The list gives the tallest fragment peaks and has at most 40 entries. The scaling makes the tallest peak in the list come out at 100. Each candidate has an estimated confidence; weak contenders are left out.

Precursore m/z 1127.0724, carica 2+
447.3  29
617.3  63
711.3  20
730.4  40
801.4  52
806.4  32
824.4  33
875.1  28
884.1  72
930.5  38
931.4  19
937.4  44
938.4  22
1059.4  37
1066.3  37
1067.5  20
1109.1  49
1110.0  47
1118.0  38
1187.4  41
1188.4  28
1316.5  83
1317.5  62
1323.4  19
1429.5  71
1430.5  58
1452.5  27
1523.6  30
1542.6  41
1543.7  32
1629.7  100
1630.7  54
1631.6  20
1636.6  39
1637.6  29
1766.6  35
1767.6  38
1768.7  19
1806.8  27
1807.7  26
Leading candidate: ATNSIHSLIEQEEALGIASNR
Match probability: 99%
Close rivals: -
Precursor mass error: -4.2 ppm
Bond coverage: 12 of 20
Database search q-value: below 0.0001
Species: Bemisia tabaci
Peak labels: 447.3 y4; 617.3 y6; 730.4 y7; 801.4 y8; 930.5 y9; 1059.4 y10; 1187.4 y11; 1316.5 y12; 1429.5 y13; 1542.6 y14; 1629.7 y15; 1766.6 y16; 884.1 y16++; 711.3 b7; 824.4 b8; 937.4 b9; 1066.3 b10; 1323.4 b12; 1452.5 b13; 1523.6 b14; 1636.6 b15; 1806.8 b17; 875.1 y16-H2O++; 1118.0 prec-H2O++; 931.4 y9 isotope; 938.4 b9 isotope; 1188.4 y11 isotope; 1317.5 y12 isotope; 1430.5 y13 isotope; 1543.7 y14 isotope; 1630.7 y15 isotope; 1637.6 b15 isotope; 1767.6 y16 isotope; 1807.7 b17 isotope

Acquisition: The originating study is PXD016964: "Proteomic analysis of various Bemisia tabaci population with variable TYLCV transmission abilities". Derived from Bemisia tabaci. Adults ground in liquid nitrogen, TCA-acetone precipitation, urea solubilisation, DTT reduction, MMTS blocking, trypsin digestion, SPE desalting; nanoLC C18 on LTQ Orbitrap Velos, top-10 DDA, triplicate injections with blanks. Digest: trypsin. The spectra were recorded on LTQ Orbitrap Velos. Fragment m/z values are accurate only to about 0.5.